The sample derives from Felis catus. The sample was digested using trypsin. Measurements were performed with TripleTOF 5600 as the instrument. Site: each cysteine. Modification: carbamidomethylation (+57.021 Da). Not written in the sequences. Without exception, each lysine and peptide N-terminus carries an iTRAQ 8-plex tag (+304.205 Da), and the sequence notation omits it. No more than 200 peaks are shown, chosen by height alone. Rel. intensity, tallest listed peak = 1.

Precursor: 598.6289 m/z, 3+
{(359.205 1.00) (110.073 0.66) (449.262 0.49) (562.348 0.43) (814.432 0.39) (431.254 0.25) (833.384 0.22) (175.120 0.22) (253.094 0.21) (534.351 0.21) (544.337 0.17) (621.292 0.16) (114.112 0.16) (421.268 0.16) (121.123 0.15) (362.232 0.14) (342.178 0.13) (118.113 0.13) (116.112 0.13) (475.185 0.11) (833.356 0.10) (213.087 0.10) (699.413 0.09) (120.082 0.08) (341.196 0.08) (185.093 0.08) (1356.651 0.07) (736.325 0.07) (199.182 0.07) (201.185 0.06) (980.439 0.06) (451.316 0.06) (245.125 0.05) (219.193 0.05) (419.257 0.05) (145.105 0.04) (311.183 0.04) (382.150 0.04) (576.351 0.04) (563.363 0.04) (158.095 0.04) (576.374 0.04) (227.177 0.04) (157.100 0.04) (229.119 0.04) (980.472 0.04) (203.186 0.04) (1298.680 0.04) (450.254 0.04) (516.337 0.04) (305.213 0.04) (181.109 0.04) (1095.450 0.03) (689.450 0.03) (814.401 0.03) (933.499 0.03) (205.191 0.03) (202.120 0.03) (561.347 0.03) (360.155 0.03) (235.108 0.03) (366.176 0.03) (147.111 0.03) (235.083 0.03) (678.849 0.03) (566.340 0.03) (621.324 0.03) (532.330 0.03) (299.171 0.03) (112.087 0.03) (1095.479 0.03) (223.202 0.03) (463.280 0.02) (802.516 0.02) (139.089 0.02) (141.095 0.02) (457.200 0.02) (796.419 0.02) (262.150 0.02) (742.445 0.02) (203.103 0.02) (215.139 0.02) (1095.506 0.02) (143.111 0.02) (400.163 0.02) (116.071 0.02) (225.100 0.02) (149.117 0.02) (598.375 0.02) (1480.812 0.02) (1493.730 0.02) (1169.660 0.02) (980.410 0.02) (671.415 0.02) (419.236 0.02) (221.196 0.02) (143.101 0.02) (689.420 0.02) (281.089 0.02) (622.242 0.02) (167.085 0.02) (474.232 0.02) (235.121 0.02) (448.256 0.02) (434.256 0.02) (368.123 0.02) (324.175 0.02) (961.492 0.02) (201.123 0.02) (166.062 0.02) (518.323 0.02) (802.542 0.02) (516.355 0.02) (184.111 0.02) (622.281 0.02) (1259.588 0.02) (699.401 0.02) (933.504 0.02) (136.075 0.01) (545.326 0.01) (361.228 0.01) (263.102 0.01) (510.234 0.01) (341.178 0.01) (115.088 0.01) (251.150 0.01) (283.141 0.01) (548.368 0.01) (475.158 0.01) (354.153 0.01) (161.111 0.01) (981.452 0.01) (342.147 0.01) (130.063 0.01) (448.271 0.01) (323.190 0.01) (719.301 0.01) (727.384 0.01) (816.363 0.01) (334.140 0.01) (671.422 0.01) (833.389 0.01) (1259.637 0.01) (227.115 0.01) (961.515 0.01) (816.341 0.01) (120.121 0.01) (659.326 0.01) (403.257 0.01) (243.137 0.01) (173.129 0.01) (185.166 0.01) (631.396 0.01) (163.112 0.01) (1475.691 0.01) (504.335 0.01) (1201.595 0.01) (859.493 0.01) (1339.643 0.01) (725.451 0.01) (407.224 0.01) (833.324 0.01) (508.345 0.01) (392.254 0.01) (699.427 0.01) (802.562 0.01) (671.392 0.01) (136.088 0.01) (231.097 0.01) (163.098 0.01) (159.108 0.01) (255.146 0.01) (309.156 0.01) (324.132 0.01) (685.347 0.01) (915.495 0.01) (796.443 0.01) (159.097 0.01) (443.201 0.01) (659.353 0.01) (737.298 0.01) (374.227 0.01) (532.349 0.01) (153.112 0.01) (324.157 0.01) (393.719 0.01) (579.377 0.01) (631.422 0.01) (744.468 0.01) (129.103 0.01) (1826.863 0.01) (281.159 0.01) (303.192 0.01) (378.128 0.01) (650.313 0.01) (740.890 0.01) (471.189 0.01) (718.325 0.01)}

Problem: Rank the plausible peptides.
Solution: GSIHDFPDFDPSR
Estimated probability: 99%

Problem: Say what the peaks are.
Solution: 175.120 y1, 262.150 y2, 359.205 y3, 474.232 y4, 621.292 y5, 736.325 y6, 833.384 y7, 980.439 y8, 1095.479 y9, 362.232 b1, 449.262 b2, 562.348 b3, 699.413 b4, 814.432 b5, 961.492 b6, 158.095 y1-NH3, 245.125 y2-NH3, 341.196 y3-H2O, 342.178 y3-NH3, 457.200 y4-NH3, 718.325 y6-H2O, 719.301 y6-NH3, 360.155 y6-NH3²⁺, 816.341 y7-NH3, 431.254 b2-H2O, 544.337 b3-H2O, 796.419 b5-H2O, 421.268 a2, 534.351 a3, 671.415 a4, 933.504 a6, 173.129 int SI-CO, 185.093 int PS, 201.123 int SI, 213.087 int PD, 235.108 int DF-CO, 251.150 int IH, 253.094 int HD, 263.102 int DF, 366.176 int IHD, 378.128 int DFD, 400.163 int HDF, 110.073 Imm-H, 112.087 Imm-R-NH3, 305.213 intact tag, 114.112 tag reporter, 116.112 tag reporter, 118.113 tag reporter, 120.121 tag reporter, 121.123 tag reporter, 159.097 y1-NH3 13C

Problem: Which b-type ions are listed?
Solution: b1, b2, b3, b4, b5 and b6.